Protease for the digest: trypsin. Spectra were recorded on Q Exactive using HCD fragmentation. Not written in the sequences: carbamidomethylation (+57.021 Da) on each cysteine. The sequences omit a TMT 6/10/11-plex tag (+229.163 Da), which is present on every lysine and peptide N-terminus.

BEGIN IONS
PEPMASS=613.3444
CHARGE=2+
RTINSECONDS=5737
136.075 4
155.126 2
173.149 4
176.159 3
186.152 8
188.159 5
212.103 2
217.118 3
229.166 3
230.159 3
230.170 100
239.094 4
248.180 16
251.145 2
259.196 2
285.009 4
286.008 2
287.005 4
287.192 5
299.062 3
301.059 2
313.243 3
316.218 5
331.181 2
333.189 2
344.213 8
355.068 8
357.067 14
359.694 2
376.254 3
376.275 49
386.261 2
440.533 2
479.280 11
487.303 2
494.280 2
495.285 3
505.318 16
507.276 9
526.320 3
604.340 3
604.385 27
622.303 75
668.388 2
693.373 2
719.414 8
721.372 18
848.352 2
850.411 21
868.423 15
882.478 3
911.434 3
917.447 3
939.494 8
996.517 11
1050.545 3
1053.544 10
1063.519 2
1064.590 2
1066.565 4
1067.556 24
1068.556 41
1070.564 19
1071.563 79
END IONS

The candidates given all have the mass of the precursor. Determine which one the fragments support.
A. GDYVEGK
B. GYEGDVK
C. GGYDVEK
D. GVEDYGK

C - GGYDVEK.

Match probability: 99%
Peak labels: 376.275 -> y1, 505.318 -> y2, 604.385 -> y3, 719.414 -> y4, 882.478 -> y5, 939.494 -> y6, 287.192 -> b1, 344.213 -> b2, 507.276 -> b3, 622.303 -> b4, 721.372 -> b5, 850.411 -> b6, 487.303 -> y2-H2O, 259.196 -> a1, 316.218 -> a2, 479.280 -> a3, 693.373 -> a5, 604.340 -> prec-H2O(2+), 136.075 -> Imm-Y, 230.170 -> whole tag